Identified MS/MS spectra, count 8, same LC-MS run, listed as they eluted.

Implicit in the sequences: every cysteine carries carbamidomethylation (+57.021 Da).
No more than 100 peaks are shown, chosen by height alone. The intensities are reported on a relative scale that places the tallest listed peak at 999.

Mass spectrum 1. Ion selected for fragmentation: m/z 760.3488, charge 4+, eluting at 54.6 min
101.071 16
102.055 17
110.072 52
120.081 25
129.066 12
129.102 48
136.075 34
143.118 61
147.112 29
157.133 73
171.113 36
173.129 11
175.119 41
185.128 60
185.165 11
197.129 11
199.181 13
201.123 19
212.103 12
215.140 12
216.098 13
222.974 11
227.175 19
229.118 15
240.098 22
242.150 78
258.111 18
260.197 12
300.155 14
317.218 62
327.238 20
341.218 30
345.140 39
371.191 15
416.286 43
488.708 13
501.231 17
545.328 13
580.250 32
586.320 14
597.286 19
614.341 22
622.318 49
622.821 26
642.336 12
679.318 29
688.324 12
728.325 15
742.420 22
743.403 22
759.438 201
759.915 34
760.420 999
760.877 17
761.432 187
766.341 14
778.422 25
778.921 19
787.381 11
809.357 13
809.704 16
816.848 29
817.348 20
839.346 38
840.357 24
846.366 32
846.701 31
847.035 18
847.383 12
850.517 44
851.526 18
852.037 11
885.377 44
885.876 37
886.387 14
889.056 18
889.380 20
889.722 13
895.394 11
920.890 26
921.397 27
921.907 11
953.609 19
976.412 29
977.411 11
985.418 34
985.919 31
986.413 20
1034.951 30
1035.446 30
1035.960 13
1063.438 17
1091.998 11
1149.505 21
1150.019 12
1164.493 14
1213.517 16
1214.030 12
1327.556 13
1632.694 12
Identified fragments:
Imm-Q 101.071
Imm-E 102.055
Imm-H 110.072
Imm-F 120.081
Imm-Y 136.075
a2 157.133
y1 175.119
b2 185.128
b3 242.150
int. GLE 300.155
int. LEQ 371.191
y8^2+ 488.708
y5 580.250
y6 679.318
y20^3+ 766.341
y21^3+ 809.357
y14^2+ 816.848
y14^2+ iso1 817.348
y7 839.346
y7 iso1 840.357
y15^2+ 885.377
y15^2+ iso1 885.876
y16^2+ 920.890
y16^2+ iso1 921.397
y8 976.412
y8 iso1 977.411
y17^2+ 985.418
y17^2+ iso1 985.919
y17^2+ iso2 986.413
y18^2+ 1034.951
y18^2+ iso1 1035.446
y9 1063.438
y10 1164.493
y21^2+ 1213.517
y11 1327.556
y14 1632.694
Proposed sequence: IAGLEQEDLVEAHGTFYTSHCVSASCR isolated at M+1
Estimated confidence: 0.85
Other possibilities: none
Source protein: NAD-dependent protein deacetylase sirtuin-2 (SIRT2, Q8IXJ6)
Neutral mass: 3037.366 Da (M+1 peak)

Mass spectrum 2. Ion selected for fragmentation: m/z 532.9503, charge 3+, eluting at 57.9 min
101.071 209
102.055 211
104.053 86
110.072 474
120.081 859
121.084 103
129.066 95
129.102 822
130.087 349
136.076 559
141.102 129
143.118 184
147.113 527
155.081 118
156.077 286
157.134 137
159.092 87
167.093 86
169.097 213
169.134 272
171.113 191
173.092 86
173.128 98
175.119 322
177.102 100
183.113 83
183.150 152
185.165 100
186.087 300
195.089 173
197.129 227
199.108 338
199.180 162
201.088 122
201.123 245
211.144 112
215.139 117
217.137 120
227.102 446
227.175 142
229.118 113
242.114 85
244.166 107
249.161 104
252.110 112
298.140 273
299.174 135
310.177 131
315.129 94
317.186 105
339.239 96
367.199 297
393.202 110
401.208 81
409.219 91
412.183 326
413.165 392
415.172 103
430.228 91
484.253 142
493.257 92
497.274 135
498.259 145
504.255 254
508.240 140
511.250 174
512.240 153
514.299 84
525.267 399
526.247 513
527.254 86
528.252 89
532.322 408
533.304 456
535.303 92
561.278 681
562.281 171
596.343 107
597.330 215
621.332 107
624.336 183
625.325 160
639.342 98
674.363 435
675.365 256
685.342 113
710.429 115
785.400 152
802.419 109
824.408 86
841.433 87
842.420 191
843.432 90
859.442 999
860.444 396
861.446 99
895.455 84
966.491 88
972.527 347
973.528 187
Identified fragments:
Imm-Q 101.071
Imm-E 102.055
Imm-H 110.072
y1-H2O 129.102
y1-NH3 130.087
Imm-Y 136.076
y1 147.113
a2 169.134
b2 197.129
int. GHG 252.110
int. PEA 298.140
int. LGQ 299.174
y2 310.177
y3 367.199
y7-NH3^2+ 393.202
int. PEAN[Deamidated] 413.165
int. GHGY 415.172
y8^2+ 430.228
y4 504.255
b5 512.240
y5 561.278
y5 iso1 562.281
b6 625.325
y6 674.363
y6 iso1 675.365
y7-NH3 785.400
y7 802.419
y8-NH3 842.420
y8 859.442
y8 iso1 860.444
y8 iso2 861.446
y9 972.527
y9 iso1 973.528
Proposed sequence: VPEAN[Deamidated]ILGQIGHGYK
Estimated confidence: 0.95
Other possibilities: none
Source protein: Short/branched chain specific acyl-CoA dehydrogenase, mitochondrial (ACADSB, P45954)
Neutral mass: 1595.829 Da

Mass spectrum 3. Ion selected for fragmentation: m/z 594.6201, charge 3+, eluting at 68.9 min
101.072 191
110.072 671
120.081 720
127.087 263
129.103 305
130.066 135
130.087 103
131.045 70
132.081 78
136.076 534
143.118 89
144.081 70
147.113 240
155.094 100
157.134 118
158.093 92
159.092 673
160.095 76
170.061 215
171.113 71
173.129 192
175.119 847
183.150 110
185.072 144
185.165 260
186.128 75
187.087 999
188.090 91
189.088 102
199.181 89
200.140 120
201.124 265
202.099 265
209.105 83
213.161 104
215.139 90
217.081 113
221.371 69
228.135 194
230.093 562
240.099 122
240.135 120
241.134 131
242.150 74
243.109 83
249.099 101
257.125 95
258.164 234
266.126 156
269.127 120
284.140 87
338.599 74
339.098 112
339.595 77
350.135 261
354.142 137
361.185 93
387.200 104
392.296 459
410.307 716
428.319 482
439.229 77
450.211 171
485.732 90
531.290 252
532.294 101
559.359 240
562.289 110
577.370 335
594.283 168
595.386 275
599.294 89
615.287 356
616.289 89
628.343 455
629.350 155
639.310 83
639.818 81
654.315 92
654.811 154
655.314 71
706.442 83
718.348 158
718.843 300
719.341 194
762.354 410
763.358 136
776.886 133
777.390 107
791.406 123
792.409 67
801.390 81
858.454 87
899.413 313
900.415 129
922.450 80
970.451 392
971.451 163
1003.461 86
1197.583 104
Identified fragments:
Imm-Q 101.072
Imm-H 110.072
Imm-F 120.081
y1-NH3 158.093
Imm-W 159.092
Imm-W iso1 160.095
y1 175.119
a1 202.099
b1 230.093
int. GNP 269.127
y3 387.200
y8^2+ 450.211
y9^2+ 485.732
y11^2+ 599.294
y6 615.287
y6 iso1 616.289
y12-H2O^2+ 654.315
y12-NH3^2+ 654.811
y12-NH3^2+ iso1 655.314
y13-H2O^2+ 718.348
y13-NH3^2+ 718.843
y13-NH3^2+ iso1 719.341
y7 762.354
y7 iso1 763.358
y14^2+ 776.886
y14^2+ iso1 777.390
y8 899.413
y8 iso1 900.415
y9 970.451
y9 iso1 971.451
y11 1197.583
Proposed sequence: [Carbamyl]-WVQQNIAHFGGNPDR
Estimated confidence: 0.99
Other possibilities: none
Source protein: Cocaine esterase (CES2, O00748)
Neutral mass: 1780.838 Da

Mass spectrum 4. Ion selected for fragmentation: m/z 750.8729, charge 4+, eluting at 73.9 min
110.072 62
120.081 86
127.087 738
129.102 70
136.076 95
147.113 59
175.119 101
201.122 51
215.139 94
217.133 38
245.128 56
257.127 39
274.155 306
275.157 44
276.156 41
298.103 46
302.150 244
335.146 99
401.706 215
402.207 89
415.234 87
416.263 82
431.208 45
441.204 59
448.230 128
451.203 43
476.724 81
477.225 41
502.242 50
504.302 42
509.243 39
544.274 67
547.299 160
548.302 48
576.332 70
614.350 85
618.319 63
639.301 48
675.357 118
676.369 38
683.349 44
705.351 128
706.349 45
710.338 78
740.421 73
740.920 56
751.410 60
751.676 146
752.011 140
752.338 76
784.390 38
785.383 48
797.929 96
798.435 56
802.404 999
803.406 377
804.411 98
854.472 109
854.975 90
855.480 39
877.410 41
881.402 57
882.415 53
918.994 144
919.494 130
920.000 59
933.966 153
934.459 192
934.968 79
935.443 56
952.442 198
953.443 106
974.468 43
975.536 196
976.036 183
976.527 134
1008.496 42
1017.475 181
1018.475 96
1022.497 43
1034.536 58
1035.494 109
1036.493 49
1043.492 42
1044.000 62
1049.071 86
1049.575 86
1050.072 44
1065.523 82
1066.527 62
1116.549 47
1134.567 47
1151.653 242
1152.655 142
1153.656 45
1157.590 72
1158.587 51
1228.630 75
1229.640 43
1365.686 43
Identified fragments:
Imm-H 110.072
Imm-F 120.081
y1 175.119
int. TV 201.122
int. PF-CO 217.133
int. PF 245.128
b5^2+ 274.155
b3 335.146
y7^2+ 401.706
y7^2+ iso1 402.207
y3 416.263
int. PFW 431.208
b4 448.230
int. PFWA 502.242
b10-H2O^2+ 509.243
b5 547.299
b5 iso1 548.302
y5 618.319
int. PFWAH 639.301
b6 675.357
y13^2+ 683.349
y6 705.351
y6 iso1 706.349
int. PFWAHA 710.338
y7-H2O 784.390
y7-NH3 785.383
y7 802.404
y7 iso1 803.406
y7 iso2 804.411
b8 877.410
y17^2+ 933.966
b10-H2O 1017.475
b10-H2O iso1 1018.475
b10 1035.494
b10 iso1 1036.493
b20^2+ 1043.492
b20^2+ iso1 1044.000
b11-H2O 1116.549
y11 1157.590
y11 iso1 1158.587
y12 1228.630
y12 iso1 1229.640
y13 1365.686
Proposed sequence: [Carbamyl]-GPHLVQSDGTVPFWAHAGNAIPSSDQIR
Estimated confidence: 0.99
Other possibilities: none
Source protein: Protein ERGIC-53 (LMAN1, P49257)
Neutral mass: 2999.462 Da

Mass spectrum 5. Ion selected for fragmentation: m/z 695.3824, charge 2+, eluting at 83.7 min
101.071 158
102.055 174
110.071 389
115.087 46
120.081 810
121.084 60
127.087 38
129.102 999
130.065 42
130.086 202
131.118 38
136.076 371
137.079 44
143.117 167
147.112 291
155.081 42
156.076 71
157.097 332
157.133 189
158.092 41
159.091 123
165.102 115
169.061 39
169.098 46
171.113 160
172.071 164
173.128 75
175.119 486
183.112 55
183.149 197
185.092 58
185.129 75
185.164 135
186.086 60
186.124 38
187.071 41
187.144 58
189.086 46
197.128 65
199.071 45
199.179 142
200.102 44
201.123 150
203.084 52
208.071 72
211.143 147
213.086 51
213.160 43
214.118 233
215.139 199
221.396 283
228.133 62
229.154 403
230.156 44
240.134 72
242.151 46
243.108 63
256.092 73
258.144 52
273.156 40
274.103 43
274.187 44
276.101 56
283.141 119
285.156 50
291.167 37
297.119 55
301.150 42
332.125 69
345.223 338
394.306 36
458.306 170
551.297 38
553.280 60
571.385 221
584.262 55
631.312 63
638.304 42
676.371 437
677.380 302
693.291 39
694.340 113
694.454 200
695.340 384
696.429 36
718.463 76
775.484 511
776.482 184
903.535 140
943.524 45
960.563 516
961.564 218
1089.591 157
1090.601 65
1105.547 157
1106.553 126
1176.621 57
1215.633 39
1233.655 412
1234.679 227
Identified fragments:
Imm-Q 101.071
Imm-E 102.055
Imm-F 120.081
Imm-F iso1 121.084
a1 129.102
int. AV-CO 143.117
b1 157.097
int. IA-CO 157.133
y1-NH3 158.092
int. EG-H2O 169.061
int. AV 171.113
y1 175.119
int. IA 185.129
int. GQ 186.086
a2 186.124
int. EG 187.071
b2 214.118
int. GQG 243.108
int. GSE-H2O 256.092
a3 273.156
int. GSE 274.103
y2 274.187
b3-H2O 283.141
b3 301.150
y3 345.223
y4 458.306
y5 571.385
y6 718.463
y7 775.484
y7 iso1 776.482
y8 903.535
y9-NH3 943.524
y9 960.563
y9 iso1 961.564
y10 1089.591
y10 iso1 1090.601
y11 1176.621
b12 1215.633
y12 1233.655
Proposed sequence: [Carbamyl]-IGSEGQGFLIAVR
Estimated confidence: 0.90
Other possibilities: none
Source protein: Isobutyryl-CoA dehydrogenase, mitochondrial (ACAD8, Q9UKU7)
Neutral mass: 1388.750 Da

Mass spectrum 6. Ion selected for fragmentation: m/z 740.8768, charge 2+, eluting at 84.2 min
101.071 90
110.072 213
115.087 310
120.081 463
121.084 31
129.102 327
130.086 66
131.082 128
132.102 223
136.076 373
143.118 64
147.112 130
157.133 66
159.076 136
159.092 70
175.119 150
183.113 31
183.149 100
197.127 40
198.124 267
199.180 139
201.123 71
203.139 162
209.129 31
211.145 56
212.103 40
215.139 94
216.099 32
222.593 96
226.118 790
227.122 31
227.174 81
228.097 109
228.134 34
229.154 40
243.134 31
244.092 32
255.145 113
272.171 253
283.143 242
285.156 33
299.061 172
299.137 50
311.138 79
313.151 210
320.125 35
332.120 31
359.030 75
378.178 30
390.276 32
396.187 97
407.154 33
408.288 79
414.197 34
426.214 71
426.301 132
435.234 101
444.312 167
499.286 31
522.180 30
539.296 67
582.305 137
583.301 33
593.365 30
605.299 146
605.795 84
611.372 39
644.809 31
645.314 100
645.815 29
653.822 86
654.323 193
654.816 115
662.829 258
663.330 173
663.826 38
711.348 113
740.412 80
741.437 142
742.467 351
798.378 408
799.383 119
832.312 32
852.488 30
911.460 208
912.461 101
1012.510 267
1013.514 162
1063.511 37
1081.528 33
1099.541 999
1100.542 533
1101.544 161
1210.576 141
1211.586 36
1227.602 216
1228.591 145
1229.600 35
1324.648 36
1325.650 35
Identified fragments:
Imm-Q 101.071
Imm-F 120.081
Imm-F iso1 121.084
a1 129.102
Imm-Y 136.076
y1 175.119
int. LS-H2O 183.113
int. TL-H2O 197.127
int. PQ-CO 198.124
int. LS 201.123
int. TL 215.139
int. QS 216.099
int. PQ 226.118
int. PQ iso1 227.122
y2-NH3 255.145
y2 272.171
int. FY-CO 283.143
int. FY 311.138
int. PQS 313.151
int. PQST 414.197
y3 435.234
y4 582.305
y10-H2O^2+ 605.299
y11-H2O^2+ 653.822
y11-NH3^2+ 654.323
y11^2+ 662.829
y11^2+ iso1 663.330
y5 711.348
y6 798.378
y6 iso1 799.383
y7 911.460
y7 iso1 912.461
y8 1012.510
y8 iso1 1013.514
y9-H2O 1081.528
y9 1099.541
y9 iso1 1100.542
y9 iso2 1101.544
y10-NH3 1210.576
y10-NH3 iso1 1211.586
y10 1227.602
y11 1324.648
y11 iso1 1325.650
Proposed sequence: [Carbamyl]-IPQSTLSEFYPR
Estimated confidence: 0.99
Other possibilities: none
Source protein: V-type proton ATPase subunit B, brain isoform (ATP6V1B2, P21281)
Neutral mass: 1479.739 Da

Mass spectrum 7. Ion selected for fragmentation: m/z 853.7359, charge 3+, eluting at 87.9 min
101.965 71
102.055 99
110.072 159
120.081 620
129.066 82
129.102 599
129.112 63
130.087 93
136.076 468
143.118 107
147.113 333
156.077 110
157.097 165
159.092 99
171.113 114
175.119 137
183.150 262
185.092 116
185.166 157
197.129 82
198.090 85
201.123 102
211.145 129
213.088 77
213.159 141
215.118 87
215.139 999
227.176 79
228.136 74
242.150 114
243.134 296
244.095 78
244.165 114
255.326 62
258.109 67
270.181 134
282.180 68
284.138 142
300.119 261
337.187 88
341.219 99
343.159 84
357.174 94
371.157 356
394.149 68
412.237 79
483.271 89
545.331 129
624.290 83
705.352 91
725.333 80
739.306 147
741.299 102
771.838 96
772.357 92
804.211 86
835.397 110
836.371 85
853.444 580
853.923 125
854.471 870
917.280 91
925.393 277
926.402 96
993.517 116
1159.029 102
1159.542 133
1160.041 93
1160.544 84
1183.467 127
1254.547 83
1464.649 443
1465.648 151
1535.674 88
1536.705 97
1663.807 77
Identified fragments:
a1 102.055
y1-H2O 129.102
y1-NH3 130.087
y1 147.113
Imm-W 159.092
a2 215.139
b2 243.134
int. APL 282.180
int. PSD 300.119
int. PSDA 371.157
int. PWK 412.237
int. APWK 483.271
y5 624.290
y6 739.306
y7 925.393
y7 iso1 926.402
y20^2+ 1159.029
y9 1183.467
y12 1464.649
y12 iso1 1465.648
y13 1535.674
y14 1663.807
Proposed sequence: EIPSDAPWKAPLAEEWDNMTMK
Estimated confidence: 0.90
Other possibilities: none
Source protein: Amine oxidase [flavin-containing] B (MAOB, P27338)
Neutral mass: 2558.186 Da

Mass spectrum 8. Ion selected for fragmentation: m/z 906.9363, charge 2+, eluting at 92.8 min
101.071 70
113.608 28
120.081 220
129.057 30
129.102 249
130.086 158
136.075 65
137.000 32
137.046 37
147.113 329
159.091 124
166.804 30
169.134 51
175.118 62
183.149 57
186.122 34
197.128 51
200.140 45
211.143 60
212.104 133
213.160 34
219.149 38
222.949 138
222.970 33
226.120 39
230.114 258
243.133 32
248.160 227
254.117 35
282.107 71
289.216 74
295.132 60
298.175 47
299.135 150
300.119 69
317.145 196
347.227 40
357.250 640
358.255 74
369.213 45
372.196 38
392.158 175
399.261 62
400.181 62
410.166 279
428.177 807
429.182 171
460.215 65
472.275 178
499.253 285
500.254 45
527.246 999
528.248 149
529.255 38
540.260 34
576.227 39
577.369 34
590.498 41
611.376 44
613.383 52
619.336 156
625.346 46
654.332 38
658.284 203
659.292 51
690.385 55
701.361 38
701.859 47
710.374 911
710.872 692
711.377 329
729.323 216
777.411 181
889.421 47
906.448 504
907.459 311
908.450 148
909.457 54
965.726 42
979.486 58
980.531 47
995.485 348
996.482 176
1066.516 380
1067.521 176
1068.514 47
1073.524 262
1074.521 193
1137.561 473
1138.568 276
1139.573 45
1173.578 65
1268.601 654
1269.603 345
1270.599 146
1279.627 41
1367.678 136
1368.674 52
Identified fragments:
a1 101.071
Imm-F 120.081
y1-H2O 129.102
y1-NH3 130.086
y1 147.113
int. PL-CO 183.149
int. PL 211.143
int. TQ-H2O 212.104
int. TQ 230.114
b3-H2O 299.135
b3-NH3 300.119
b3 317.145
y3 357.250
y3 iso1 358.255
b4-NH3 428.177
b4-NH3 iso1 429.182
y4 472.275
b5-NH3 527.246
b5-NH3 iso1 528.248
b5-NH3 iso2 529.255
y5 619.336
b6-NH3 658.284
b6-NH3 iso1 659.292
y6 690.385
b7-NH3 729.323
y7 777.411
y9 995.485
y9 iso1 996.482
y10 1066.516
y10 iso1 1067.521
y11 1137.561
y11 iso1 1138.568
y11 iso2 1139.573
y12 1268.601
y12 iso1 1269.603
y12 iso2 1270.599
y13 1367.678
y13 iso1 1368.674
Proposed sequence: QSTQVMAASMSAFDPLK isolated at M+1
Estimated confidence: 0.85
Other possibilities: none
Source protein: Protein TFG (TFG, Q92734)
Neutral mass: 1811.858 Da (M+1 peak)

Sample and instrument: The sample comes from Homo sapiens. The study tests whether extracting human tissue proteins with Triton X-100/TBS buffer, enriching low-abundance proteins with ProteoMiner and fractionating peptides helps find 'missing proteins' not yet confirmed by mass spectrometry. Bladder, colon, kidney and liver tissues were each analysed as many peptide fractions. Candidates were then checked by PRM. The sample: material: liver tissue; method: LC-MS/MS, Q Exactive HF. Peptides were produced with trypsin as the protease. The method of fragmentation was HCD.